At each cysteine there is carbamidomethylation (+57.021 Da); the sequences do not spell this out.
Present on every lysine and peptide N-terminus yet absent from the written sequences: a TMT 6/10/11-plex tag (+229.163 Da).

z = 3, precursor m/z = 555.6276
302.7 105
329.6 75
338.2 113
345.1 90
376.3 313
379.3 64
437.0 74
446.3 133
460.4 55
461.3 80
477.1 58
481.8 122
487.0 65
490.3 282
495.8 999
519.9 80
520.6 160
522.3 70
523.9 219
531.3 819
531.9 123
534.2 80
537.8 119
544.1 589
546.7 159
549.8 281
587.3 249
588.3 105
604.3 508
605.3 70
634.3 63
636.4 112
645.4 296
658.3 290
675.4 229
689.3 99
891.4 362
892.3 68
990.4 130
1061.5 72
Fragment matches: {"302.7": "y3^2+", "338.2": "y4^2+", "345.1": "b4^2+", "376.3": "y1", "446.3": "b6^2+", "490.3": "y2", "495.8": "b7^2+", "522.3": "b8-H2O^2+", "531.3": "b8^2+", "549.8": "precursor-H2O^3+", "587.3": "y3-NH3", "604.3": "y3", "605.3": "y3 isotope", "636.4": "b10-H2O^2+", "658.3": "y4-NH3", "675.4": "y4", "689.3": "b4", "891.4": "b6", "892.3": "b6 isotope", "990.4": "b7", "1061.5": "b8"}
Peptide: EQMASDVANNK 99%
Theoretical neutral mass: 1663.8605 Da; Precursor error: +0.3 ppm; Intensity explained: 68%; Bond coverage: 6 of 10; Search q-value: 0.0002; From protein: DNA (cytosine-5)-methyltransferase 3B (DNMT3B, Q9UBC3); Position in protein: 418-428; Protein's organism: Homo sapiens

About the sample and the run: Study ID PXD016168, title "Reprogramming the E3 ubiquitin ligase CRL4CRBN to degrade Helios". The sample material stems from Homo sapiens. Sample details: run type: fraction series; strain: Jurkat; material: cells; health: T-cell acute lymphoblastic leukemia cell line; time: 4 hours; tmt channels: vehicle (DMSO) x3, ALV1 1 µM, ALV2 1 µM; fraction: 1. Proteins were digested with trypsin. Instrument: Orbitrap Fusion Lumos (fragmentation by CID). MS2 resolution: low (0.5 m/z tolerance).